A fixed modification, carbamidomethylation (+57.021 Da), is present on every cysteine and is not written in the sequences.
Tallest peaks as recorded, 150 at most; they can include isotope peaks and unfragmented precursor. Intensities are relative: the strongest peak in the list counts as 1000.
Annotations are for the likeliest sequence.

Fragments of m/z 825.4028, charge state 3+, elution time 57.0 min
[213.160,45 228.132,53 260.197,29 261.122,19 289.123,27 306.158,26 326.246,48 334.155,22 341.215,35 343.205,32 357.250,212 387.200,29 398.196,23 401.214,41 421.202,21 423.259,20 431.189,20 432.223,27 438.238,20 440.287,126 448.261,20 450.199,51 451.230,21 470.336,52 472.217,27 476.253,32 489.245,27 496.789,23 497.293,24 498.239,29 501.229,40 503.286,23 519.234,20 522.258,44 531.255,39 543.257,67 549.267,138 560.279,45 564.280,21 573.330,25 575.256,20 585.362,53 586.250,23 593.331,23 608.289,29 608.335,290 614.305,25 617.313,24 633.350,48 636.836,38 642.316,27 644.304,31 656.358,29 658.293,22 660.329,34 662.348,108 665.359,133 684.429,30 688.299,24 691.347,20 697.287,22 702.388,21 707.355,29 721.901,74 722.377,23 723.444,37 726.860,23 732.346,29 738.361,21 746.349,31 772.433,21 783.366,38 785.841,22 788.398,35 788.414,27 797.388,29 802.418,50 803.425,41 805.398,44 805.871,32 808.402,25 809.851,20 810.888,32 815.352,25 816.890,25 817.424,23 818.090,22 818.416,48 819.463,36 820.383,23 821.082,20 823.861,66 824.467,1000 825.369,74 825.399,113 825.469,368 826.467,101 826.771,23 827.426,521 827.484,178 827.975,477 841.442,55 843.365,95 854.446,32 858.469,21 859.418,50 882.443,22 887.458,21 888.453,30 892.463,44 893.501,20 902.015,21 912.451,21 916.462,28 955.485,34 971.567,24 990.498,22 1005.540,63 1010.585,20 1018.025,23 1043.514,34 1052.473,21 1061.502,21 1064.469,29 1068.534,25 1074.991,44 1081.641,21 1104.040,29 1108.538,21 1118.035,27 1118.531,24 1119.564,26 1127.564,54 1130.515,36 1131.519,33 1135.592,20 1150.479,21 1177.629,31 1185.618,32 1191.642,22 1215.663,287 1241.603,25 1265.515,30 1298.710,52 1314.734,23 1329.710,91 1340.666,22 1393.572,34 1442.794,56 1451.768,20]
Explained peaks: 451.230: y3 | 593.331: b6-NH3 | 697.287: y12++ | 723.444: b7 | 825.399: p+++ | 843.365: y7 | 893.501: b9-H2O | 1010.585: b10 | 1081.641: b11 | 1150.479: y10 | 1265.515: y11 | 1393.572: y12
Hits: {"QLPATVISTVAQDSGYGTSM(ox)FER": "weak"}
Precursor neutral mass: 2473.187 Da

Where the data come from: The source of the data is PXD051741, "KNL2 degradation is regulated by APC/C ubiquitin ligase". Species of origin: Arabidopsis thaliana. Sample details: extract: IgG bead affinity purification, in-gel tryptic digest. Digestion protease: trypsin. Run on maXis.